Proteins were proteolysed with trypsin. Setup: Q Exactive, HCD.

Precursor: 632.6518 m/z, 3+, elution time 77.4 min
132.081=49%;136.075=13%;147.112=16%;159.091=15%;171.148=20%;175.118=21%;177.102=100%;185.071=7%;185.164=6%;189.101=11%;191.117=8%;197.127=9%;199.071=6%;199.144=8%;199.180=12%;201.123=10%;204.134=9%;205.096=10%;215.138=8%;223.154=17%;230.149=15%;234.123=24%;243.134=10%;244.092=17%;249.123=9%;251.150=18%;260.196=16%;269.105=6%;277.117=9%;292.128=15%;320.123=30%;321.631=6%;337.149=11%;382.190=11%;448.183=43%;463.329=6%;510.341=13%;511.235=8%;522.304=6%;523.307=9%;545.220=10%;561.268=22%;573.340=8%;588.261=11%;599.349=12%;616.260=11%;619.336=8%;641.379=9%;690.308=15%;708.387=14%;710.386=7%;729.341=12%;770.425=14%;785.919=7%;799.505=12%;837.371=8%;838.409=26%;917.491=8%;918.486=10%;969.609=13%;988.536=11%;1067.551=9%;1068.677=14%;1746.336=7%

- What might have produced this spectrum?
  [Carbamidomethyl]-FDQIEFAAFEMHILK
Assignment confidence: probable

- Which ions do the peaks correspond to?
  a1	177.10
b3	448.18
b2	320.12
b4	561.27
y2	260.20
y1	147.11
b5	690.31
a2	292.13
y6	770.43
y4	510.34
MHI internal	382.19
y8	988.54
FEMH internal	545.22
b1	205.10
y5	641.38
b6	837.37
y7	917.49
EMHI internal	511.24

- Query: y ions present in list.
  y1, y2, y4, y5, y6, y7 and y8.

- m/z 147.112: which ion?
  Assignment for m/z 147.112: y1, i.e. the last residue (K), charge 1+.

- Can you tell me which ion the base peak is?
  m/z 177.102 represents a1, namely the first residue (F), charge 1+, minus CO.

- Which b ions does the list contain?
  b1, b2, b3, b4, b5 and b6.